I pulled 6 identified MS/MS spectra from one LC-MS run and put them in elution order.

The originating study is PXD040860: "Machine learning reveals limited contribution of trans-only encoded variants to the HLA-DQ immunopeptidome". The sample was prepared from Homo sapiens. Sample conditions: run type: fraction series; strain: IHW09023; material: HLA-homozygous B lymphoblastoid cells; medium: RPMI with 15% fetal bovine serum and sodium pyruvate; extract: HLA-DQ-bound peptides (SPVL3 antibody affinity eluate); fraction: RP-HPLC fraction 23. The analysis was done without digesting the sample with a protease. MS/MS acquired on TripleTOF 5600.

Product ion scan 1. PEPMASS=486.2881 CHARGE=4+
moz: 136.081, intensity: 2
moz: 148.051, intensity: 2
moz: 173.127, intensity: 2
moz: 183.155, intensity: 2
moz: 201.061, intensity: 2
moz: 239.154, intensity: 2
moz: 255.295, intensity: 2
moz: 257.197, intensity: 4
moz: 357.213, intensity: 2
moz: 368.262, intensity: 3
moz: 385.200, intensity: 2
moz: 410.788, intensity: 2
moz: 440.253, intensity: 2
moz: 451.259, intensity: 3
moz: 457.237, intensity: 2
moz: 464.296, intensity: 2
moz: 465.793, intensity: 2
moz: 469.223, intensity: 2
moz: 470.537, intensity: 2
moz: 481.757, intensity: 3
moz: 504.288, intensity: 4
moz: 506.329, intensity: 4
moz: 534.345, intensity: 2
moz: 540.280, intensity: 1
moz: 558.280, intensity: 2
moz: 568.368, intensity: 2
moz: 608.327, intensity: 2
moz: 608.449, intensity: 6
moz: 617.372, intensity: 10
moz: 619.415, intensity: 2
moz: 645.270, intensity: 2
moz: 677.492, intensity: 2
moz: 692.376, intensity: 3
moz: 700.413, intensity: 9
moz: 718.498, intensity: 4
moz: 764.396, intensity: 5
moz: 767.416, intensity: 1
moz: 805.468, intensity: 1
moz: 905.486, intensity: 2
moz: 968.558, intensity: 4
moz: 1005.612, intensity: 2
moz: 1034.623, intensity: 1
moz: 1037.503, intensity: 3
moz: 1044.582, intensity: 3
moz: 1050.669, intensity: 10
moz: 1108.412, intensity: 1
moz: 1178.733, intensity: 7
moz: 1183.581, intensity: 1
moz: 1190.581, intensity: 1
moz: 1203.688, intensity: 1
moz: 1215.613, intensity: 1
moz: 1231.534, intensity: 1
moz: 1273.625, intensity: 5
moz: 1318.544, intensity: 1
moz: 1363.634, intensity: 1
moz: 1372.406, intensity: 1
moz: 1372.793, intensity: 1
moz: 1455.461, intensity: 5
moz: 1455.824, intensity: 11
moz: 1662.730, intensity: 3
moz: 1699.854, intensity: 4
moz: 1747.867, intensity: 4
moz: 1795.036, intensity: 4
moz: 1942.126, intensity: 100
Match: RRPIIVISDKM[Oxidation]LRSLE (high, 90%)
Chemical formula: C84H152N26O24S
Precursor mass error: +2.0 ppm
Share of listed intensity explained: 22%
Order taken from the database: R1-V6, I7-D9, R13-L15
Peak identities: 504.288 is y4, 617.372 is y5, 764.396 is y6, 368.262 is b6²⁺, 1050.669 is b9, 1178.733 is b10, 1795.036 is b15, 700.413 is y6-CH4SO, 1190.581 is y10-NH3, 506.329 is b4-NH3, 619.415 is b5-NH3, 718.498 is b6-NH3

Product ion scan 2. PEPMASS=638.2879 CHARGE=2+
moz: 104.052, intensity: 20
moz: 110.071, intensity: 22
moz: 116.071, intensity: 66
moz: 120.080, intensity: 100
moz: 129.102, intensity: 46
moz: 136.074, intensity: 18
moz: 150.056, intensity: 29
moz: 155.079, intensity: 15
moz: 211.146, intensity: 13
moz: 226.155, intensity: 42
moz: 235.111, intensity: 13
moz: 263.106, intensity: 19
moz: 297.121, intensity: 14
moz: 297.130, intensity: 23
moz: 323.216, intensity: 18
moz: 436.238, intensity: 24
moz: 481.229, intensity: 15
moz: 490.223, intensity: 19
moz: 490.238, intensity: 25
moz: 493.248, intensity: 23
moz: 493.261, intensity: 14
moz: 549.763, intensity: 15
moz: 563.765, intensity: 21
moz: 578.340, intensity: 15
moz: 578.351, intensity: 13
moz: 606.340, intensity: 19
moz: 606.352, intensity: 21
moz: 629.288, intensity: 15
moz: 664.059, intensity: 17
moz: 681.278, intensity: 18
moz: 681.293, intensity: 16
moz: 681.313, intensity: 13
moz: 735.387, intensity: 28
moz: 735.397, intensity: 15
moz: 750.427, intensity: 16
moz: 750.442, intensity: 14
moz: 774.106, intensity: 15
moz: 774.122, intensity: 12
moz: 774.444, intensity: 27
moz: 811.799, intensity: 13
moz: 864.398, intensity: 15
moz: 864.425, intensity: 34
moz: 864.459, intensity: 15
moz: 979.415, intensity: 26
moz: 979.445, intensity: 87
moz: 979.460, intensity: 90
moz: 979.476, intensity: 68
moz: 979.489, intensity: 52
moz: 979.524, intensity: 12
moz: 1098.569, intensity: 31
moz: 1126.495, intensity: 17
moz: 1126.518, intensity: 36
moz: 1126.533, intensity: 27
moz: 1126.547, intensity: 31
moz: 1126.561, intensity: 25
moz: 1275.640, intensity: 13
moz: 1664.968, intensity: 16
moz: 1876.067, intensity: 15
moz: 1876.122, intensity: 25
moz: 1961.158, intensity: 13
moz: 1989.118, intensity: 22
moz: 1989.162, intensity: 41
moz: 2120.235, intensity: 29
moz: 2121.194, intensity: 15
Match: LGQHGLEEDFM (very high, 99%)
Chemical formula: C55H82N14O19S
Precursor mass error: +0.9 ppm
Share of listed intensity explained: 32%
Order taken from the database: L1-H4
Peak identities: 150.056 is y1, 297.130 is y2, 436.238 is b4, 493.248 is b5, 606.340 is b6, 735.387 is b7, 864.425 is b8, 979.445 is b9, 490.223 is b9²⁺, 1126.518 is b10, 563.765 is b10²⁺, 481.229 is b9-H2O²⁺, 578.340 is a6, 629.288 is precursor-H2O²⁺, 104.052 is M immonium, 110.071 is H immonium, 120.080 is F immonium

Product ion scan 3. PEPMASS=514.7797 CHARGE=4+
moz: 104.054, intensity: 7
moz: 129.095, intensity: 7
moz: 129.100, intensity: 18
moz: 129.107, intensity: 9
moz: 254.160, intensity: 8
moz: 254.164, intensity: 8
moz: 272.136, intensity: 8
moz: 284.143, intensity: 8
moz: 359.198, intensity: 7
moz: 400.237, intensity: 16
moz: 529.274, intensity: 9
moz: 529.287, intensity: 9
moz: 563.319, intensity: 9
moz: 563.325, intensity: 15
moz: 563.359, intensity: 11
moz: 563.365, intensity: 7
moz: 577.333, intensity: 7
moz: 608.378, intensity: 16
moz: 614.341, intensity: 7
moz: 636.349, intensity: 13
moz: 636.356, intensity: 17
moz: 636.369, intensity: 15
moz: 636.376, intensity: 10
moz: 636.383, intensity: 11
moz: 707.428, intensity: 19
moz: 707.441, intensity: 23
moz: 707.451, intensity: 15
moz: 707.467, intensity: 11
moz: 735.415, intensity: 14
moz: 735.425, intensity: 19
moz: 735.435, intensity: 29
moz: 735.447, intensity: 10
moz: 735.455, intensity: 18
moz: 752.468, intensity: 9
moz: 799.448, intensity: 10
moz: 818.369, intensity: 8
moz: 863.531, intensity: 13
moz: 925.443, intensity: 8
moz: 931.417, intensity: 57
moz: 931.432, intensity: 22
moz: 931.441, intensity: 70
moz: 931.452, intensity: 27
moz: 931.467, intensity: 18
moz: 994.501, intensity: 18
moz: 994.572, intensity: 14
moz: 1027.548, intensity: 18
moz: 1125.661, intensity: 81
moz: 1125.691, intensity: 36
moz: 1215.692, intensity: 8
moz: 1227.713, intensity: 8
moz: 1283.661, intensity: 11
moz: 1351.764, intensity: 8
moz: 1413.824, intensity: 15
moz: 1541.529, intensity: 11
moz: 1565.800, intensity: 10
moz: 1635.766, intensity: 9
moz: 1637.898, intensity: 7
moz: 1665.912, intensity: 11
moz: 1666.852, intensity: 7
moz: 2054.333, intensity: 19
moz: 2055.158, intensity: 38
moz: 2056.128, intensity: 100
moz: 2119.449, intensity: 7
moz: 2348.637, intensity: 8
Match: RDKEICADPRVPWVKMI (high, 90%)
Chemical formula: C91H150N26O24S2
Precursor mass error: +6.8 ppm
Share of listed intensity explained: 15%
Order taken from the database: R1-D2, I5-D8, P9-V11, P12-I17
Peak identities: 1125.661 is y9, 563.325 is y9²⁺, 272.136 is b2, 400.237 is b3, 529.274 is b4, 931.432 is b8, 1283.661 is b11, 104.054 is M immonium

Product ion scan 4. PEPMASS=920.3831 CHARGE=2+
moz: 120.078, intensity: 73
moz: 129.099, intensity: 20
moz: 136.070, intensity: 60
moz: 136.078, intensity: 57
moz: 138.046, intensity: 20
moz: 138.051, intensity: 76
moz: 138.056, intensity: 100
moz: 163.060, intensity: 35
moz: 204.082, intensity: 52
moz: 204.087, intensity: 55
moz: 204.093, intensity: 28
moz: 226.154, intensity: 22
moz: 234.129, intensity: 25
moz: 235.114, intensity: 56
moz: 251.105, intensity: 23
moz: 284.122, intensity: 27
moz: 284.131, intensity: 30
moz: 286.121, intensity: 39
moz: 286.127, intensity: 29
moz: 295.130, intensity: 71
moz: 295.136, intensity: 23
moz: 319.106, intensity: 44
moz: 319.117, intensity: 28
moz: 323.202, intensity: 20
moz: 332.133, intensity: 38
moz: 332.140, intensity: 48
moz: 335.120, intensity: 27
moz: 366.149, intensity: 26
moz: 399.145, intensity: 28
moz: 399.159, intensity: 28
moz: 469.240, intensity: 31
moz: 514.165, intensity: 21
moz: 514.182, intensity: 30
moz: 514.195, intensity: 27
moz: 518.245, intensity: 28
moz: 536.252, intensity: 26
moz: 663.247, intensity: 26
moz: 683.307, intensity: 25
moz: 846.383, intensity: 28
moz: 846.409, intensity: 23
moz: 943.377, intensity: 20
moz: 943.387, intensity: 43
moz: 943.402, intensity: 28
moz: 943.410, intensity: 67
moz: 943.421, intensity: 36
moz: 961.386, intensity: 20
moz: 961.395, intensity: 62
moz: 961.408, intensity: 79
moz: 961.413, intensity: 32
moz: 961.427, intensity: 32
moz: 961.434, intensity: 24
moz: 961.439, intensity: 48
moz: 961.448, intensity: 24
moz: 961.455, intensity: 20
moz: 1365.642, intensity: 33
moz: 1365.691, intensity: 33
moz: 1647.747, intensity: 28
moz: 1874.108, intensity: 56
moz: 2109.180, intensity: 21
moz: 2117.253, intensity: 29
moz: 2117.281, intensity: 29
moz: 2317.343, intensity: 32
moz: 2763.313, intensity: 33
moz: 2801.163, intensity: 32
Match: HPDSVFYDPADDDAFE (high, 90%)
Chemical formula: C82H106N18O31
Precursor mass error: +13.3 ppm
Share of listed intensity explained: 26%
Order taken from the database: H1-P2, D3-V5, P9-A14, F15-E16
Peak identities: 295.130 is y2, 235.114 is b2, 536.252 is b5, 683.307 is b6, 846.383 is b7, 961.408 is b8, 332.133 is b3-H2O, 518.245 is b5-H2O, 943.387 is b8-H2O, 284.122 is internal DPA, 399.159 is internal DPAD, 514.182 is internal PADDD, 120.078 is F immonium, 136.078 is Y immonium

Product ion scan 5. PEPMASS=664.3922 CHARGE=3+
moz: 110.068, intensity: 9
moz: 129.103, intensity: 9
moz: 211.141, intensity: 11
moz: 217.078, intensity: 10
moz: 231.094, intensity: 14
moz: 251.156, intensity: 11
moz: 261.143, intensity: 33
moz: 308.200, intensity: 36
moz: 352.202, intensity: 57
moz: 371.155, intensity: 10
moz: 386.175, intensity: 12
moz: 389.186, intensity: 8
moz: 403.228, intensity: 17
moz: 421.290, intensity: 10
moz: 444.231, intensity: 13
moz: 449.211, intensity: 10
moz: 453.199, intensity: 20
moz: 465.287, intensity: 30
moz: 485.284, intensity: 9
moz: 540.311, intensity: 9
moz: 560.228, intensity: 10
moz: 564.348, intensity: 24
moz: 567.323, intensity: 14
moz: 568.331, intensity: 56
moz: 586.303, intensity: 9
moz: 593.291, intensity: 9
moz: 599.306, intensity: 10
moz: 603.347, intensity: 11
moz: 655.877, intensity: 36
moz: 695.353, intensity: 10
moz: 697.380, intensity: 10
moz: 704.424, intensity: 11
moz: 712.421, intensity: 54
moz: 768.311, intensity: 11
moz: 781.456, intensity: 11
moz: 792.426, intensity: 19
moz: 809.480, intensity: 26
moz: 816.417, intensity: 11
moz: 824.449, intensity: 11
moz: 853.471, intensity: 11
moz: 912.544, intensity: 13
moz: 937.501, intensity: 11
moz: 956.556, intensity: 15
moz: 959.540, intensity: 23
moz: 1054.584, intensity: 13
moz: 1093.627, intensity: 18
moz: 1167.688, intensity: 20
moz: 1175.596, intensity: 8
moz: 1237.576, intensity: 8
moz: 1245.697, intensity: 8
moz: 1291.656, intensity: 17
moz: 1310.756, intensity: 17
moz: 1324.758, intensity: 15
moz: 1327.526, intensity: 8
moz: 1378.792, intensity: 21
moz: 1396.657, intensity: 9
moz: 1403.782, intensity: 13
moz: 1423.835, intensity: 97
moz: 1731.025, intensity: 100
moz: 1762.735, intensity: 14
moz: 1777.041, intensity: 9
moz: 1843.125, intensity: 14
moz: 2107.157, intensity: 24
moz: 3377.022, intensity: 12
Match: TLHLVSTTKTEVIPPLIE (very high, 99%)
Chemical formula: C91H155N21O28
Precursor mass error: +9.9 ppm
Share of listed intensity explained: 50%
Order taken from the database: T1-L2, S6-T8, K9-V12, I17-E18
Peak identities: 261.143 is y2, 568.331 is y5, 1777.041 is y16, 352.202 is b3, 465.287 is b4, 564.348 is b5, 853.471 is b8, 1310.756 is b12, 655.877 is b12²⁺, 1423.835 is b13, 712.421 is b13²⁺, 809.480 is b15²⁺, 1731.025 is b16, 251.156 is internal LH, 308.200 is internal IPP, 421.290 is internal IPPL

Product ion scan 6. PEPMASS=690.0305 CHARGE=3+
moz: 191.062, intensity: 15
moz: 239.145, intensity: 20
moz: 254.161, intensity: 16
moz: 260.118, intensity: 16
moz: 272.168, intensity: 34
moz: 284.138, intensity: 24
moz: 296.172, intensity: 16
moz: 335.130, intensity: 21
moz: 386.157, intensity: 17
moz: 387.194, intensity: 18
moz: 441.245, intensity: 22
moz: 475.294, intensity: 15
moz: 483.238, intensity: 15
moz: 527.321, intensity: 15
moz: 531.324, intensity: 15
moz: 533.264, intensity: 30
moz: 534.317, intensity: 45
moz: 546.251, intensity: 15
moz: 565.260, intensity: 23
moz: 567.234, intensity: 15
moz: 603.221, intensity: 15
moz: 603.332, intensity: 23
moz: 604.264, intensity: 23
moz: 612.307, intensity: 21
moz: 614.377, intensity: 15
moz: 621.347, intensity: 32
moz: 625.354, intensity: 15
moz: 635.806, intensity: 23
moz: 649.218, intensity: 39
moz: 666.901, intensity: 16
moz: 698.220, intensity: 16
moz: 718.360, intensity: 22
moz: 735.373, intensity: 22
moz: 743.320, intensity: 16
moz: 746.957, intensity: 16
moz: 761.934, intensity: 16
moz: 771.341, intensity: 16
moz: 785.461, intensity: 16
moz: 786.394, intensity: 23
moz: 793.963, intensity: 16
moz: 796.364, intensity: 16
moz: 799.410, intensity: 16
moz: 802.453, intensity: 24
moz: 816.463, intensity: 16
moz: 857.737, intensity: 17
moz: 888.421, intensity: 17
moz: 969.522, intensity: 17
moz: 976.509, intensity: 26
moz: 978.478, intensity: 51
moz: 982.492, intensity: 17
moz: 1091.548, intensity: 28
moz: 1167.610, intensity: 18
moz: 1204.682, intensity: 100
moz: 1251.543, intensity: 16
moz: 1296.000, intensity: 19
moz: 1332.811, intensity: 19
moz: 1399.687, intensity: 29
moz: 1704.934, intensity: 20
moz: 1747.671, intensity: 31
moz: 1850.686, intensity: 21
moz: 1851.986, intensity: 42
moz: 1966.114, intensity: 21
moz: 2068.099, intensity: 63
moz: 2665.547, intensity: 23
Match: TDFTGTIKLLNENSYVPR (very high, 99%)
Chemical formula: C92H146N24O30
Precursor mass error: +2.9 ppm
Share of listed intensity explained: 37%
Order taken from the database: T1-D2, G5-L9, Y15-V16, P17-R18
Peak identities: 272.168 is y2, 534.317 is y4, 621.347 is y5, 735.373 is y6, 978.478 is y8, 1091.548 is y9, 802.453 is y14²⁺, 1704.934 is y15, 1851.986 is y16, 1204.682 is b11, 254.161 is y2-H2O, 603.332 is y5-H2O, 793.963 is y14-NH3²⁺, 718.360 is b7-H2O, 2068.099 is precursor